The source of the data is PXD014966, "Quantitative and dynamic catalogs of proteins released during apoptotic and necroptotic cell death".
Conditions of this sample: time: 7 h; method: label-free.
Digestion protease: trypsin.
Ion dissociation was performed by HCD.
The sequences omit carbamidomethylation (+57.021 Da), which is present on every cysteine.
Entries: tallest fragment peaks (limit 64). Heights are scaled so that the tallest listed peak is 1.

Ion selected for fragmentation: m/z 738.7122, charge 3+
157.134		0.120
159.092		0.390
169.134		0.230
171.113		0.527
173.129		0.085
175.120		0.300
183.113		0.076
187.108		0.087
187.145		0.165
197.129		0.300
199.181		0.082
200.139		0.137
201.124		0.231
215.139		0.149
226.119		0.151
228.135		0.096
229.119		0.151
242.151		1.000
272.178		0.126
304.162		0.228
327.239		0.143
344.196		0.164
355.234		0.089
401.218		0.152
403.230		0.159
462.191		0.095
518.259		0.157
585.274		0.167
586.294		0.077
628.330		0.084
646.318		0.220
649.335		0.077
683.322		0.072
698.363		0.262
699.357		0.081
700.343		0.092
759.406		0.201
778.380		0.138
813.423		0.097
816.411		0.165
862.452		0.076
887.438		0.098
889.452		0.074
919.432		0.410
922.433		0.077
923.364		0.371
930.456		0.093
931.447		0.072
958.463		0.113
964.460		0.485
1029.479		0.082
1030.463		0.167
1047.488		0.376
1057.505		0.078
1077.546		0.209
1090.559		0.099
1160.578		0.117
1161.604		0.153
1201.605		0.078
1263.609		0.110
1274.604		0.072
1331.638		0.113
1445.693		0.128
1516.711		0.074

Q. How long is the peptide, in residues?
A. A total of 20 residues.

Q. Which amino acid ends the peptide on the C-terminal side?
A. Arginine (R)

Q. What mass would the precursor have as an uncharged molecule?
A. Neutral mass: 2213.115 Da; formula: (m/z − 1.00728) × 3.

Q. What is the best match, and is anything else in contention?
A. AVAIPVFANGNIQCLQDVER (strong)

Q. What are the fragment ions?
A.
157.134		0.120 ?
159.092		0.390 ?
169.134		0.230 internal PV-CO
171.113		0.527 b2
173.129		0.085 ?
175.120		0.300 y1
183.113		0.076 ?
187.108		0.087 ?
187.145		0.165 ?
197.129		0.300 internal PV
199.181		0.082 ?
200.139		0.137 internal NI-CO
201.124		0.231 internal VE-CO
215.139		0.149 ?
226.119		0.151 ?
228.135		0.096 internal NI
229.119		0.151 internal VE
242.151		1.000 b3
272.178		0.126 ?
304.162		0.228 y2
327.239		0.143 a4
344.196		0.164 internal PVF
355.234		0.089 b4
401.218		0.152 ?
403.230		0.159 y3
462.191		0.095 ?
518.259		0.157 y4
585.274		0.167 ?
586.294		0.077 ?
628.330		0.084 ?
646.318		0.220 y5
649.335		0.077 ?
683.322		0.072 ?
698.363		0.262 ?
699.357		0.081 ?
700.343		0.092 ?
759.406		0.201 y6
778.380		0.138 ?
813.423		0.097 ?
816.411		0.165 ?
862.452		0.076 ?
887.438		0.098 ?
889.452		0.074 ?
919.432		0.410 y7
922.433		0.077 ?
923.364		0.371 ?
930.456		0.093 y16++
931.447		0.072 ?
958.463		0.113 ?
964.460		0.485 ?
1029.479		0.082 y8-H2O
1030.463		0.167 y8-NH3
1047.488		0.376 y8
1057.505		0.078 ?
1077.546		0.209 ?
1090.559		0.099 ?
1160.578		0.117 y9
1161.604		0.153 ?
1201.605		0.078 ?
1263.609		0.110 ?
1274.604		0.072 y10
1331.638		0.113 y11
1445.693		0.128 y12
1516.711		0.074 y13

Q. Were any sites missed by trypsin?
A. No site was missed.